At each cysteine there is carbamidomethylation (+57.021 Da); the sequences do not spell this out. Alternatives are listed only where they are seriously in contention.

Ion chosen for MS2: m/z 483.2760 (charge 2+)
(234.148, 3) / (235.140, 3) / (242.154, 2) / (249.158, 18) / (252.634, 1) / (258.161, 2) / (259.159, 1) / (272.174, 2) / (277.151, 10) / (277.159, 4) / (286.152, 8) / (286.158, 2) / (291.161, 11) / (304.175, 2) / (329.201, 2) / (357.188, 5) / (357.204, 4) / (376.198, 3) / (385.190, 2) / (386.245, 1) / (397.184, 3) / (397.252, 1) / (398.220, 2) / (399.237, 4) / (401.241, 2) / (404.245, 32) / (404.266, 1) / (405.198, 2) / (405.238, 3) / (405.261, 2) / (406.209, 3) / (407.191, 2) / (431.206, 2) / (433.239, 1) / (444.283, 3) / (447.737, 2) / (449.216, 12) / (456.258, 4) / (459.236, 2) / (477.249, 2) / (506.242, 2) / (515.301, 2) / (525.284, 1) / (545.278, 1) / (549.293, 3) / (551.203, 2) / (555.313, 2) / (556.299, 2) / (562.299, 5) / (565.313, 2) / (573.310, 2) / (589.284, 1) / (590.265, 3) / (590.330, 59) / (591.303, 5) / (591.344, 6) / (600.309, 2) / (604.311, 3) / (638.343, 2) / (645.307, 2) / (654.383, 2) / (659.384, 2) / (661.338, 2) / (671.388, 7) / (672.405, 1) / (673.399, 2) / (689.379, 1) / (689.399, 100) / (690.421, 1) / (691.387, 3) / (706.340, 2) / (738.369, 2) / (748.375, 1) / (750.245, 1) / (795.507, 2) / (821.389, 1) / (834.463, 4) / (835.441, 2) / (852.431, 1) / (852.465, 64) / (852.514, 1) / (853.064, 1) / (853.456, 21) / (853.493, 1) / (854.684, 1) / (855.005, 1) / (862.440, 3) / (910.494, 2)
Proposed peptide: IYVWLGSK
Confidence in the match: almost certain
PTMs: none
Chemical formula: C48H72N10O11
Monoisotopic mass: 964.5382 Da
Precursor mass error: -0.8 ppm
Bond coverage: 6 of 7
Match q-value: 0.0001
Protein match: Gelsolin-like domain-containing protein (NEF87_004102, A0ABY6HY72)
Position in protein: 37-44
Protein's organism: Candidatus Lokiarchaeum
Neutral mass: 964.537 Da
Stretches of unproven order: S7-K8
Matched peaks:
234.148 y2
249.158 a2
258.161 int. VW-CO
277.151 b2
286.152 int. VW
291.161 y3
386.245 y4-H2O
399.237 int. VWL
404.245 y4
449.216 int. YVW
456.258 int. VWLG
562.299 b4
573.310 y5-NH3
590.330 y5
671.388 y6-H2O
689.399 y6
834.463 y7-H2O
835.441 y7-NH3
852.465 y7

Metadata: Species sampled: Candidatus Lokiarchaeum ossiferum. Sample conditions: material: formaldehyde-crosslinked cell lysate; treatment: anti-Lokiactin antibody pull-down; extract: immunoprecipitation, on-bead digest. For digestion, trypsin was used. Mass spectrometer: timsTOF HT.